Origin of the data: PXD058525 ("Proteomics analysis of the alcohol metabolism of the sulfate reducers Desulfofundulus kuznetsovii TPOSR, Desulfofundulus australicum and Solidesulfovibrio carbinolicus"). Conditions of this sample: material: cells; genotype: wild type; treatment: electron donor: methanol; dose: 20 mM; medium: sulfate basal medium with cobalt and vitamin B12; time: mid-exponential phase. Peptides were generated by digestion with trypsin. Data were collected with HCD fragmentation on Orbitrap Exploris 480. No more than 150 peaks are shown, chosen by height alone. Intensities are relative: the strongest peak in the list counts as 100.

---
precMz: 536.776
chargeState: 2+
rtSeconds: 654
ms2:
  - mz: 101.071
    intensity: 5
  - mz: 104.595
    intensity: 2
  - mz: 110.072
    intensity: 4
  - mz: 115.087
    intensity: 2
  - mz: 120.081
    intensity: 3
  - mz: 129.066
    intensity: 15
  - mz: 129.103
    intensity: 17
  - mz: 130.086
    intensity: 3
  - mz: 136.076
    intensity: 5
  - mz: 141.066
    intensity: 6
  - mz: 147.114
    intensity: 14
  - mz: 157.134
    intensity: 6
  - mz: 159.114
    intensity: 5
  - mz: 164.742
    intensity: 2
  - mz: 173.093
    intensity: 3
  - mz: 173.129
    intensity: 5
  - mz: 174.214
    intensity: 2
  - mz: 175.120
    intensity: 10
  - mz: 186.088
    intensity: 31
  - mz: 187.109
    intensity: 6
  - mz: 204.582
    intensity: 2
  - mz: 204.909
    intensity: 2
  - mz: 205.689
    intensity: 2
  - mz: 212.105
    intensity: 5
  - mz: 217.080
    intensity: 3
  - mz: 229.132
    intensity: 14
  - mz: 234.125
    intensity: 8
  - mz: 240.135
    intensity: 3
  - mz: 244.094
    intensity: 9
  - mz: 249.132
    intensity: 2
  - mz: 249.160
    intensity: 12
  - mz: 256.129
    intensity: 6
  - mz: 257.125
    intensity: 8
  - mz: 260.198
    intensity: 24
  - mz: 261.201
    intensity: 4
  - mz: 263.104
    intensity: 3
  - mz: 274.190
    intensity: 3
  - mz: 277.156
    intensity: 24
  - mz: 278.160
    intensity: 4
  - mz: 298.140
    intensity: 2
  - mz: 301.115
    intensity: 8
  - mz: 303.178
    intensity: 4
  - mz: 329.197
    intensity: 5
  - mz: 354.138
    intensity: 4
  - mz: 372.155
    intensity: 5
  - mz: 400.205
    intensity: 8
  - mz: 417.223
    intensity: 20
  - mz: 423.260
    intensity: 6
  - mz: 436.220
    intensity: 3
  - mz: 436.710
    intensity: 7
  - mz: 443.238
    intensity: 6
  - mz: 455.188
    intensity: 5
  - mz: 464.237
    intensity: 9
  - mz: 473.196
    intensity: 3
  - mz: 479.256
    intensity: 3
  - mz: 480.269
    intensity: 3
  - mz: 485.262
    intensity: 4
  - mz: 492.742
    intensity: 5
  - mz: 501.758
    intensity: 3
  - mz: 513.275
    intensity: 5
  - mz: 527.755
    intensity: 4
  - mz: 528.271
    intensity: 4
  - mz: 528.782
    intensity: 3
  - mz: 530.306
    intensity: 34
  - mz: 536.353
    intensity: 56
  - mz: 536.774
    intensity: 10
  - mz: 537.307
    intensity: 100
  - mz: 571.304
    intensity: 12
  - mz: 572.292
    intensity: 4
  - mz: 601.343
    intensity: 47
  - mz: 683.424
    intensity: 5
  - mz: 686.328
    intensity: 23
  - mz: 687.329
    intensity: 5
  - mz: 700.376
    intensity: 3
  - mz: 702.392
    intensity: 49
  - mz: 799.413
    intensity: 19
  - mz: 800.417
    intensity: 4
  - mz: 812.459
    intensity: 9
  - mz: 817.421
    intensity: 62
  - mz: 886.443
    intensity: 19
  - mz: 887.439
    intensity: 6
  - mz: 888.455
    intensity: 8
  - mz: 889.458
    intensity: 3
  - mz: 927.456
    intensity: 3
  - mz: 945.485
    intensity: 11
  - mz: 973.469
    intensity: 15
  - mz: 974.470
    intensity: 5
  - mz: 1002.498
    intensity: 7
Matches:
#1 VSSLDQNPGR (confidence 99%)
Chemical formula: C43H73N15O17
Calculated monoisotopic mass: 1071.5309 Da
Observed mass: 1071.537 Da
Order not fixed by the main ion series: P8-G9
Identified fragments:
686.33,y6+
799.41,y7+
886.44,y8+
973.47,y9+
571.30,y5+
175.12,y1+
536.77,precursor++
400.21,y7++
443.24,y4+
256.13,b3-H2O+
187.11,b2+
159.11,a2+
101.07,imm. Q
329.20,y3+
974.47,y9+ iso1
687.33,y6+ iso1
800.42,y7+ iso1
528.27,precursor-NH3++